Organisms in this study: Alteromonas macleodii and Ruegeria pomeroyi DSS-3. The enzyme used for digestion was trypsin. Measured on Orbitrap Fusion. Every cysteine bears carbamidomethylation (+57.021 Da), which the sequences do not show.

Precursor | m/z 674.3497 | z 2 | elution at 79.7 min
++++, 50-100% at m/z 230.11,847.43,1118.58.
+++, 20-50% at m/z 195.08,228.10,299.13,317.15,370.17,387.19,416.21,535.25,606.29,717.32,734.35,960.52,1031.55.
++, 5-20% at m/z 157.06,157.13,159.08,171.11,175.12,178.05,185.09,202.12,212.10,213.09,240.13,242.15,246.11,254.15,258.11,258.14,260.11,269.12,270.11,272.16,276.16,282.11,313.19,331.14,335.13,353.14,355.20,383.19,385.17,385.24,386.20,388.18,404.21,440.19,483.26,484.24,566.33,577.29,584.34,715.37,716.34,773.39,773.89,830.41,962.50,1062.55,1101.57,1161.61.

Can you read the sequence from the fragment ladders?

With m/z 674.3497 and charge 2+, the precursor has a neutral mass of 1346.685 Da.

y series from the C-terminal end, starting value H2O + H+ (19.018):
y2 276.16: +257.14 = a gap that could be E + K, or R + T
y3 404.21: +128.05 = Q
y4 535.25: +131.04 = M
y5 606.29: +71.04 = A
y6 734.35: +128.06 = Q
y7 847.43: +113.08 = L/I
y8 960.52: +113.09 = L/I
y9 1031.55: +71.03 = A
y10 1118.58: +87.03 = S
Gap from the last y ion to MH+: 229.11 = a gap that could be Q + T

b series, reading in from the N-terminus, initial value a proton (1.007):
b2 230.11: +229.10 = a gap that could be Q + T
b3 317.15: +87.04 = S
b4 388.18: +71.03 = A

Combined: [229.10]SALLQAMQ[257.14]. These steps give only the mass of each gap. L = Leu or Ile.

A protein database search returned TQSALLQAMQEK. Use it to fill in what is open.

TQ accounts for the 229.10 gap (calc. 229.106).
EK accounts for the 257.14 gap (calc. 257.138).
The peptide's calculated mass is 1346.686 Da.

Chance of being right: 0.99
Fragment annotation: 276.16 y_2 | 404.21 y_3 | 535.25 y_4 | 606.29 y_5 | 734.35 y_6 | 847.43 y_7 | 960.52 y_8 | 1031.55 y_9 | 1118.58 y_10 | 230.11 b_2 | 317.15 b_3 | 388.18 b_4 | 258.14 y_2-18 | 386.20 y_3-18 | 387.19 y_3-17 | 716.34 y_6-18 | 717.32 y_6-17 | 830.41 y_7-17 | 1101.57 y_10-17 | 212.10 b_2-18 | 213.09 b_2-17 | 299.13 b_3-18 | 370.17 b_4-18 | 483.26 b_5-18 | 484.24 b_5-17 | 202.12 a_2 | 159.08 int SA | 242.15 int LQ | 254.15 int SAL-18 | 258.11 int QE | 260.11 int MQ | 272.16 int SAL | 313.19 int LQA | 331.14 int QAM | 385.24 int SALL